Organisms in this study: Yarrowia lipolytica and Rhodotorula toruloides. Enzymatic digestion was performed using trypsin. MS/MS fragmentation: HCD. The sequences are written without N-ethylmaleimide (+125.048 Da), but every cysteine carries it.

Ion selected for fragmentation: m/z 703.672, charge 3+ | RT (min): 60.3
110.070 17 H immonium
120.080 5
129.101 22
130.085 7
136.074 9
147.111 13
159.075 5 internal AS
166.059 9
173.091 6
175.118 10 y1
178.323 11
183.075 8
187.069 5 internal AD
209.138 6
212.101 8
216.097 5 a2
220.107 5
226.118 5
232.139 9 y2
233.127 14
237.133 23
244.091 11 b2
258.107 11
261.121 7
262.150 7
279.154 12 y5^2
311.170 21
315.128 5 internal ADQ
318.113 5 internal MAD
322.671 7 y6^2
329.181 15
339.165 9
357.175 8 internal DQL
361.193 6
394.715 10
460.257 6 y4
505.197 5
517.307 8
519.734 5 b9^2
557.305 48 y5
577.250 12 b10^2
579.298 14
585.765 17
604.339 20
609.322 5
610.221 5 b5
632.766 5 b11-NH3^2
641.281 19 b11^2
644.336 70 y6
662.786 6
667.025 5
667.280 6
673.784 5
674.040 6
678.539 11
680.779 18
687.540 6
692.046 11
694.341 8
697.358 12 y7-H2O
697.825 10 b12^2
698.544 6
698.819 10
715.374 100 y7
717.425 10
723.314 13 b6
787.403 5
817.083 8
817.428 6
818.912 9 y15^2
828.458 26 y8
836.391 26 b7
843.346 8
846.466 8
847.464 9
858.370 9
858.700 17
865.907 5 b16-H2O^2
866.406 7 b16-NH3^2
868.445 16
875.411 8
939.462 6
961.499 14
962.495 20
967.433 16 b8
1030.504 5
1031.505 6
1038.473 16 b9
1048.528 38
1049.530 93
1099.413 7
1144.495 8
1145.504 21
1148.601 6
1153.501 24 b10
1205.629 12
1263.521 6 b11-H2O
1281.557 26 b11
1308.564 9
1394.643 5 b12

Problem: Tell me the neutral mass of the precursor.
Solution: The m/z less the proton mass (1.00728), all multiplied by 3, is 2107.994 Da.

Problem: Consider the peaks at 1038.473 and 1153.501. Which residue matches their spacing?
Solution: The interval measures 115.028 and matches aspartate (D), residue mass 115.027.

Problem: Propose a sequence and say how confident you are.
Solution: NENDHLLMADQLASPVEGR (99%)

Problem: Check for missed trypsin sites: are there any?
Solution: No missed cleavages.

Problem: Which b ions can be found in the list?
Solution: b2, b5, b6, b7, b8, b9, b10, b11 and b12.

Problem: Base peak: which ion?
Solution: The peak at m/z 715.374 comes from y7, that is, the last 7 residues (ASPVEGR), charge 1+.

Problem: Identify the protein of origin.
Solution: BY PROTMAP: gi|342319092|gb|EGU11043.1| Ras-related GTP-binding protein C [Rhodotorula glutinis ATCC 204091] (FGENESH: predicted gene_3.152, A0A0K3CBD5, Rhodotorula toruloides), residues 352 to 370 (not unique: other genes encoding it, 1).